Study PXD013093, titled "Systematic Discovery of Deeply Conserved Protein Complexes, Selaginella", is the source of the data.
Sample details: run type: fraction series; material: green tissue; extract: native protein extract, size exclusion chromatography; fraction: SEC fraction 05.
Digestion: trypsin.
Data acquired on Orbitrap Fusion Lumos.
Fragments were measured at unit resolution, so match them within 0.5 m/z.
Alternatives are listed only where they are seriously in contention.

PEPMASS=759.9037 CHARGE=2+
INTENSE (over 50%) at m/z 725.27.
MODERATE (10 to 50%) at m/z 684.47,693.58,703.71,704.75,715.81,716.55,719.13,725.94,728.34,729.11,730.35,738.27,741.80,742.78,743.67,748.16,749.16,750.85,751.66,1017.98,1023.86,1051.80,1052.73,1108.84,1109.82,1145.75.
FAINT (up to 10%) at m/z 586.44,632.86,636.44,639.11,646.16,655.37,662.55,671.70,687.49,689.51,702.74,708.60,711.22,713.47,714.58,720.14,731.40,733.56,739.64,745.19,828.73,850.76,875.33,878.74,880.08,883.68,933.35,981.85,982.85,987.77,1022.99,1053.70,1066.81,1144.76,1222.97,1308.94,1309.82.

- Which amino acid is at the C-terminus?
  Residue: lysine (K).

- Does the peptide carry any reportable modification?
  Yes, it is modified: oxidation on M11.

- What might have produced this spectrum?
  IPSLGPAGLFM[Oxidation]QGSK
Estimated confidence: 0.98

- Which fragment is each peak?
  b7 at 636.44 | b8 at 693.58 | y14 2+ at 703.71 | y6 at 713.47 | prec-H2O 2+ at 750.85 | y8 at 883.68 | y10 at 1051.80 | y10 M+1 at 1052.73 | y11 at 1108.84 | y11 M+1 at 1109.82 | y13 at 1308.94 | y13 M+1 at 1309.82

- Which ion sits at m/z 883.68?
  m/z 883.68 represents y8, namely the last 8 residues (GLFMQGSK), charge 1+.

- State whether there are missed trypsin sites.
  No missed sites.

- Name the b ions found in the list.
  b7 and b8.